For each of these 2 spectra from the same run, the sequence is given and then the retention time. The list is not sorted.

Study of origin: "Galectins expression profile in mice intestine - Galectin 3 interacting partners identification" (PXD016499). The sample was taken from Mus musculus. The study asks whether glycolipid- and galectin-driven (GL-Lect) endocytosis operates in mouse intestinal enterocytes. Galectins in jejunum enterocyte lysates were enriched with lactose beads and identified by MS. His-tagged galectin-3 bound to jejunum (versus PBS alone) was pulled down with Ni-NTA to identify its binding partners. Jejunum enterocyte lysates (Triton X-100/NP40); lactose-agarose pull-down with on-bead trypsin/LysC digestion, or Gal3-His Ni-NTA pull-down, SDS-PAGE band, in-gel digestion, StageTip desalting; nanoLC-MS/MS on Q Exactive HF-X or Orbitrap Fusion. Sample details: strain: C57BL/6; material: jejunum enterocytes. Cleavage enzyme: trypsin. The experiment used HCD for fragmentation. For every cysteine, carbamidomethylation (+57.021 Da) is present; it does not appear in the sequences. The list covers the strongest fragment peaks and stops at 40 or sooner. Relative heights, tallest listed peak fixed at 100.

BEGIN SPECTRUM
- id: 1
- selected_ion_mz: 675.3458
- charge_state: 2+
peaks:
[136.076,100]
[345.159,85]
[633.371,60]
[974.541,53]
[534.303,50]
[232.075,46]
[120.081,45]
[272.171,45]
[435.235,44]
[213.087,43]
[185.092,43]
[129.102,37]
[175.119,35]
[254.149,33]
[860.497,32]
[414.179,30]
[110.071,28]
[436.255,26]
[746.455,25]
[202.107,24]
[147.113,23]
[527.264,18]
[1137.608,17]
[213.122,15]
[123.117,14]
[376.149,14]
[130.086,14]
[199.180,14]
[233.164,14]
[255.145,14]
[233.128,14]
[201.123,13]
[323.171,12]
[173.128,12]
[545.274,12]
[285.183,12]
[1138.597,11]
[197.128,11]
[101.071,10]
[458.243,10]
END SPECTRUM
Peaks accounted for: 136.08 imm. Y, 175.12 y1, 185.09 a2, 213.09 b2, 255.15 y2-NH3, 272.17 y2, 376.15 b3, 435.24 y3, 534.30 y4, 633.37 y5, 746.46 y6, 860.50 y7, 974.54 y8, 1137.61 y9
Sequences that fit: {"DPYNNLVVYPR": 0.99}
tR = 64.7 min

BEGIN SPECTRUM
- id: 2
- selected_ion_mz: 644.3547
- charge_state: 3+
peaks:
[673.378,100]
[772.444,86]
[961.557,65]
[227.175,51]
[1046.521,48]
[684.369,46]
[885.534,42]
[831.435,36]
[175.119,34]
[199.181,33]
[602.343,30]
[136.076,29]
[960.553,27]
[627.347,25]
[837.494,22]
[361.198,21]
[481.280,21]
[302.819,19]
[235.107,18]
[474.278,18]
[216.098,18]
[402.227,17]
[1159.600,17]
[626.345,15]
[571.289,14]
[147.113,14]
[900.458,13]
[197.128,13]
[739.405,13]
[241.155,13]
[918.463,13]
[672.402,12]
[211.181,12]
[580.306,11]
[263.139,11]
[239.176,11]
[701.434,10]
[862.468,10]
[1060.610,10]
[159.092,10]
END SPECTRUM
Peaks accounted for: 159.09 imm. W, 175.12 y1, 216.10 int. SQ, 235.11 int. FS, 361.20 y2, 474.28 y3, 571.29 b5, 580.31 b10++, 602.34 y4, 673.38 y5, 684.37 b6, 772.44 y6, 831.44 b7, 885.53 y7, 900.46 b8-H2O, 918.46 b8, 1046.52 b9, 1159.60 b10
Sequences that fit: {"GLRDELFSQLVAQLWR": 0.99}
tR = 102.3 min